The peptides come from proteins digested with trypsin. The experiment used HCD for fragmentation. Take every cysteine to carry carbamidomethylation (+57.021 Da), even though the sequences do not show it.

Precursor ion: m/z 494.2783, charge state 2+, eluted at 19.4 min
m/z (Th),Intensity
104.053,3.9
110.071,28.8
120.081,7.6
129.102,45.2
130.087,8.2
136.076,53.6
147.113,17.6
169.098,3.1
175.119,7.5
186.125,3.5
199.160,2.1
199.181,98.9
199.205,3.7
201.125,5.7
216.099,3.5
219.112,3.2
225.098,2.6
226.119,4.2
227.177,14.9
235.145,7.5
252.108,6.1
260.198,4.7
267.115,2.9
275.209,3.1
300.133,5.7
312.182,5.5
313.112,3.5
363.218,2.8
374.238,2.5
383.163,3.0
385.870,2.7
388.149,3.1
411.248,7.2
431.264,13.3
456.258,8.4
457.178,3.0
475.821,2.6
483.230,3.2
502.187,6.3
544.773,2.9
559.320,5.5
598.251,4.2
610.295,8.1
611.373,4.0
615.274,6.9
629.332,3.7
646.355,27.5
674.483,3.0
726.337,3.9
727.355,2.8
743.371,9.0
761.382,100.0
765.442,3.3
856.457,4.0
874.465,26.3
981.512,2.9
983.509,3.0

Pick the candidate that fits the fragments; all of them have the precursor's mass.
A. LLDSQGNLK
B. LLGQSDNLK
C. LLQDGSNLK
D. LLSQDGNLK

Answer: A
Matches among the b and y ions: 9 for A, 6 for B, 6 for C and 7 for D.

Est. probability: 99%
Interpreted peaks: 129.10 = y1-H2O | 130.09 = y1-NH3 | 147.11 = y1 | 199.18 = a2 | 216.10 = int(SQ) | 227.18 = b2 | 260.20 = y2 | 300.13 = int(QGN) | 374.24 = y3 | 388.15 = int(DSQG) | 431.26 = y4 | 559.32 = y5 | 629.33 = y6-NH3 | 646.36 = y6 | 743.37 = y7-H2O | 761.38 = y7 | 856.46 = y8-H2O | 874.47 = y8